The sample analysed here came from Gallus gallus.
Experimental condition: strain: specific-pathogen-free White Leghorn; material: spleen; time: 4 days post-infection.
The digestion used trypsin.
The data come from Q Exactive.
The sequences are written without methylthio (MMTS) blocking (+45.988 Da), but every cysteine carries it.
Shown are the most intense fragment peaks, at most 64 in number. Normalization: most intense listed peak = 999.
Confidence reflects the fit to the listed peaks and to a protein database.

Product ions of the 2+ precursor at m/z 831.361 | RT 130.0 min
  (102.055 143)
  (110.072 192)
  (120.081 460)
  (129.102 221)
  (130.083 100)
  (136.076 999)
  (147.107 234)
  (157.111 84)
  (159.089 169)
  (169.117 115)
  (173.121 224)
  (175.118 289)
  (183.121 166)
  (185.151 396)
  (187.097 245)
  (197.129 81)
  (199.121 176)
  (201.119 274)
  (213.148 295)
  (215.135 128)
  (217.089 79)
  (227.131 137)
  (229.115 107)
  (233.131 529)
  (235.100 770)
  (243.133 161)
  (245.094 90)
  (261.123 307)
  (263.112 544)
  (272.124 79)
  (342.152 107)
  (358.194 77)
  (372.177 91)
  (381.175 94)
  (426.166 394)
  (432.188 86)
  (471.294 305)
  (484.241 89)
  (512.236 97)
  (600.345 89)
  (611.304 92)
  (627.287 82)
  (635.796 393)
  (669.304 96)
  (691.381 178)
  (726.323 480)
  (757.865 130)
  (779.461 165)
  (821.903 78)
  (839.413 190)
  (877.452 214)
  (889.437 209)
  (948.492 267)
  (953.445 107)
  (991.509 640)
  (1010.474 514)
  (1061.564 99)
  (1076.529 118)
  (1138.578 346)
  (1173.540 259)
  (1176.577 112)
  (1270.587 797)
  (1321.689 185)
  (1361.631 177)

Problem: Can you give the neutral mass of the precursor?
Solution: That works out to 1660.707 Da: (m/z − 1.00728) × 2.

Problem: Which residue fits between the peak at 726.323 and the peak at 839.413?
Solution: They sit 113.090 apart, and that matches leucine or isoleucine (L/I) (residue mass 113.084).

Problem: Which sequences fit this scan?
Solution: CLEPYGNLGSFMER
Estimated confidence: secure
Could also be: none found

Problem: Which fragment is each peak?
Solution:
102.055 → imm. E
120.081 → imm. F
136.076 → imm. Y
175.118 → y1
432.188 → internal-PYGN
627.287 → y11-17^2+
635.796 → y11^2+
669.304 → y5
726.323 → y6
839.413 → y7
953.445 → y8
1010.474 → y9
1173.540 → y10
1270.587 → y11
Likely also present: IVEPYIAWGYPNLK/2 at m/z 831.95, with y4 471.294, y6 691.381, y7 877.452, y8 948.492, y11 1321.689